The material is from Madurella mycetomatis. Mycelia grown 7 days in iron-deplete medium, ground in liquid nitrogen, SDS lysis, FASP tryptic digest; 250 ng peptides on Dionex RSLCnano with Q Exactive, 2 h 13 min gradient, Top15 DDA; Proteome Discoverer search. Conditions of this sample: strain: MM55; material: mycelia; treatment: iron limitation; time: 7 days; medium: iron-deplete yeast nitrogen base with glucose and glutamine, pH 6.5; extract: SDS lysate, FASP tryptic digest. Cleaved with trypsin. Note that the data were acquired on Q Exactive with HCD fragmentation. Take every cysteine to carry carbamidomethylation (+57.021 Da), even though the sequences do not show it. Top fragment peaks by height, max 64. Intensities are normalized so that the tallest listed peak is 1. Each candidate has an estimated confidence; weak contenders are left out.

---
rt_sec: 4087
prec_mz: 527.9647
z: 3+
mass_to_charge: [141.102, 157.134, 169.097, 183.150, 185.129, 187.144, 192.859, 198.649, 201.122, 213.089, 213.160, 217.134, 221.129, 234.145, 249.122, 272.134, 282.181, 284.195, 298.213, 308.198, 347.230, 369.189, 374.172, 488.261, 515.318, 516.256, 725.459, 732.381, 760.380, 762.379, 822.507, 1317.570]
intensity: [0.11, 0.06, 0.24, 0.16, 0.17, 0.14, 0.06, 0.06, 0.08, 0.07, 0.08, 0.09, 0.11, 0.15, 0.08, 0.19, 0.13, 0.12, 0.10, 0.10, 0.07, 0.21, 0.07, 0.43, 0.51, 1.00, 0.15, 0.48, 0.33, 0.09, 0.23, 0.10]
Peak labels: y2 234.145 | y3 347.230 | y5 515.318 | y7 725.459 | y8 822.507 | b2 272.134 | b3 369.189 | b4 516.256 | b6 760.380 | y4-NH3^2 201.122 | a4 488.261 | a6 732.381 | PA-CO internal 141.102 | AL-CO internal 157.134 | PA internal 169.097 | AL internal 185.129 | DP internal 213.089 | IPA internal 282.181 | PPI internal 308.198
Plausible peptides: {"RDPFPFPPIPALSK": "99%"}
Mods: none
Chemical formula: C77H116N18O18
Mass error: +0.5 ppm
Bond coverage: 8 of 13
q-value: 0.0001
Residues whose order the peaks leave open: R1-D2, P5-F6, P8-I9, P10-A11, S13-K14